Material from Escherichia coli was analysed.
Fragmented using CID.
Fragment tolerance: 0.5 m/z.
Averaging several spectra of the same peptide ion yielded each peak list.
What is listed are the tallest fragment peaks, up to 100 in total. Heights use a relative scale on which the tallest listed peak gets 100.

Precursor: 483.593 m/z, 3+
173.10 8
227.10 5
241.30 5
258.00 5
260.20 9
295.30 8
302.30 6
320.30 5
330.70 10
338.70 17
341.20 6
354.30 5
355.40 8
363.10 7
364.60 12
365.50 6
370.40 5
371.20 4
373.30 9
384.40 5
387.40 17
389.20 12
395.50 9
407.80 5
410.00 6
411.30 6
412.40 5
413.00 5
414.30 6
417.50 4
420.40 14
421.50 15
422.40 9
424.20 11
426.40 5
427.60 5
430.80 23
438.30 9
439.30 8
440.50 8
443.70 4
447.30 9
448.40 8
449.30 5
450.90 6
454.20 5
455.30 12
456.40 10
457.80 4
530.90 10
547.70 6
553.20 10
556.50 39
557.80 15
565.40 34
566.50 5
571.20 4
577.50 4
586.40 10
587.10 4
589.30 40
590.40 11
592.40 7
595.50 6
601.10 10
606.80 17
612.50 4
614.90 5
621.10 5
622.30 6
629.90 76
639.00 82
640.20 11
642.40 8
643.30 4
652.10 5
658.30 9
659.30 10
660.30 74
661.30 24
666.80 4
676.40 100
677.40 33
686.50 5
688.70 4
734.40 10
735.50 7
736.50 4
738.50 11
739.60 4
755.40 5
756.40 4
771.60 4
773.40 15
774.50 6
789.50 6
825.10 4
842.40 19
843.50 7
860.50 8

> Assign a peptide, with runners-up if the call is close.
ATFPNELSLSELK (confident)

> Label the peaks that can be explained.
676.40 y6 | 639.00 y11²⁺ | 629.90 y11-H2O²⁺ | 660.30 b6 | 589.30 y5 | 556.50 y10-H2O²⁺ | 565.40 y10²⁺ | 677.40 y6+i | 661.30 b6+i | 430.80 b8²⁺ | 842.40 b8-H2O | 387.40 b7²⁺ | 338.70 y6²⁺ | 773.40 b7 | 389.20 y3 | 590.40 y5+i | 530.90 b10²⁺ | 330.70 b6²⁺ | 586.40 b11-H2O²⁺ | 260.20 y2 | 395.50 y7²⁺ | 860.50 b8 | 173.10 b2 | 843.50 b8-H2O+i | 789.50 y7 | 774.50 b7+i

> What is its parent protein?
Phosphoglucosamine mutase (glmM, P31120), residues 164 to 176.

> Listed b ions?
b2, b6, b7, b8 and b10.